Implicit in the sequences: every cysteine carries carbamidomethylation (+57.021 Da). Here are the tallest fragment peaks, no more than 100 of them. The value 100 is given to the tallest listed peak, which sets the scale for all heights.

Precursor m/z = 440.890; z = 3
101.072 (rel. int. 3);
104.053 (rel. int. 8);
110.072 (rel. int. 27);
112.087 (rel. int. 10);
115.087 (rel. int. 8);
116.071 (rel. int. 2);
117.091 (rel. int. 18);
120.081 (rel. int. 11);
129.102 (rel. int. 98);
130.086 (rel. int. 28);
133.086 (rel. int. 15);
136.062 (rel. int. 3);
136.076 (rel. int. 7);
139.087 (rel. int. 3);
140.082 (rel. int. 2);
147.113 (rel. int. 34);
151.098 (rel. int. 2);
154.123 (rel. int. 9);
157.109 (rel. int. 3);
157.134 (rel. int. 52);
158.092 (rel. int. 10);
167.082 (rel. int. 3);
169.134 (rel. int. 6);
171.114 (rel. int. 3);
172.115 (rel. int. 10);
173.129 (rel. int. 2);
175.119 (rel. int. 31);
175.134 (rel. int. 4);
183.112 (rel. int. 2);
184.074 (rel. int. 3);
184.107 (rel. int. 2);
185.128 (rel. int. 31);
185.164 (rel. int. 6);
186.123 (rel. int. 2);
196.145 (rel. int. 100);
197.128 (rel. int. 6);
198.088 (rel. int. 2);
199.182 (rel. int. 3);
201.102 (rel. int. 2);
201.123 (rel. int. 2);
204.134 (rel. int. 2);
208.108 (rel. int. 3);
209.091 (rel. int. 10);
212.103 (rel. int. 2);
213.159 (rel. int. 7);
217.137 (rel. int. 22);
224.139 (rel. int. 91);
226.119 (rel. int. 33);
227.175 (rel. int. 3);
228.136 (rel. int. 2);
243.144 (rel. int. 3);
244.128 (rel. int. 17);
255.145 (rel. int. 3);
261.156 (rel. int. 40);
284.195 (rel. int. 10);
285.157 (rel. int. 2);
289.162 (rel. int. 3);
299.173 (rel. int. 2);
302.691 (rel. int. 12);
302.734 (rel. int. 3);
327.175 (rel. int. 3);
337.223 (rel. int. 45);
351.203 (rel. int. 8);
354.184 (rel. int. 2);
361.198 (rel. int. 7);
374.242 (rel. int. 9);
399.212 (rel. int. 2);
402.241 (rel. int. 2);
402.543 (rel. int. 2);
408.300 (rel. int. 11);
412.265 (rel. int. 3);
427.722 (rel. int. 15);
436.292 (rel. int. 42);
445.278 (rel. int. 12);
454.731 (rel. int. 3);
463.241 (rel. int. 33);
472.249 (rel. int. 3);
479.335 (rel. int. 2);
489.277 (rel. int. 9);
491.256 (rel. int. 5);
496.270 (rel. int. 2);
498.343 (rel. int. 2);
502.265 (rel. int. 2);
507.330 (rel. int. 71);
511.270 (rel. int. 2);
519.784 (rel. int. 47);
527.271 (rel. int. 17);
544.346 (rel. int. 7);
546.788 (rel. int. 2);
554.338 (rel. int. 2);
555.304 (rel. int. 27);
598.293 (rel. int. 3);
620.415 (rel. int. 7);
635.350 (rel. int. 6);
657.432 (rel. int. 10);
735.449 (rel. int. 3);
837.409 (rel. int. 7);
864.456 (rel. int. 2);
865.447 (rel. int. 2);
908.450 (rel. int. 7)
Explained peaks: [(175.119, "y1"), (361.198, "y2"), (185.128, "b2"), (157.109, "y1-H2O"), (158.092, "y1-NH3"), (527.271, "y4-H3PO4"), (399.212, "y6-H3PO4++"), (427.722, "y7-H3PO4++"), (463.241, "y8-H3PO4++"), (519.784, "y9-H3PO4++"), (555.304, "y10-H3PO4++"), (157.134, "a2"), (112.087, "immonium R-NH3")]
Candidate: LALAGNRPS(ph)WR (high)
PTMs: phosphorylation on S9 | Backbone bonds with an ion: 3 of 10 | Stretches of unproven order: L1-A2, L3-S9

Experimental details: The material is from Neurospora crassa. The sample: strain: FGSC 2489; genotype: wild type; medium: Vogel's salts, pre-grown on 2% sucrose; treatment: D-glucose; dose: 2 mM; time: 2 minute; extract: IMAC phosphopeptide enrichment. Spectrometer: Q Exactive.